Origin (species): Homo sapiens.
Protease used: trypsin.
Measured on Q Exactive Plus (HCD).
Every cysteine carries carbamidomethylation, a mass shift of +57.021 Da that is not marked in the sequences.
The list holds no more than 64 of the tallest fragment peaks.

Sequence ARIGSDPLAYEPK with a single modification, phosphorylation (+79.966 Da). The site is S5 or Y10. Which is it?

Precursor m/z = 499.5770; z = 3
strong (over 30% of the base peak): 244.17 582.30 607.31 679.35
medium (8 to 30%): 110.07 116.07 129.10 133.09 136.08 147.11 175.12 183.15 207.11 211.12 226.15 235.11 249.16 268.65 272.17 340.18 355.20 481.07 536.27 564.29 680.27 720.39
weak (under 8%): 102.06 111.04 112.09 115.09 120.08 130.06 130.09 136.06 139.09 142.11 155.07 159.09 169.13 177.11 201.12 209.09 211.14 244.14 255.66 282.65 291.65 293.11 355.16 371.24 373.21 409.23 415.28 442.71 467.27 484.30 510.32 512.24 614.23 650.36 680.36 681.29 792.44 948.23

site: S5 | peptide: ARIGS[+79.9663]DPLAYEPK. The site that agrees with y4 at 536.27, y5 at 607.31 and b6 at 680.27 is S5 and not Y10.

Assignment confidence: confident, 99%
Fragment ions: 102.06 imm(E), 112.09 imm(R-NH3), 129.10 y1-H2O, 130.09 y1-NH3, 136.08 imm(Y), 147.11 y1, 183.15 int. PL-CO, 207.11 int. AY-CO, 211.12 b2-NH3, 211.14 int. PL, 226.15 y2-H2O, 235.11 int. AY, 244.17 y2, 291.65 b6-H3PO4(2+), 293.11 int. YE, 340.18 b7-H3PO4(2+), 355.20 y3-H2O, 373.21 y3, 409.23 y7(2+), 467.27 b5-H3PO4, 536.27 y4, 582.30 b6-H3PO4, 607.31 y5, 679.35 b7-H3PO4, 680.27 b6, 720.39 y6, 792.44 b8-H3PO4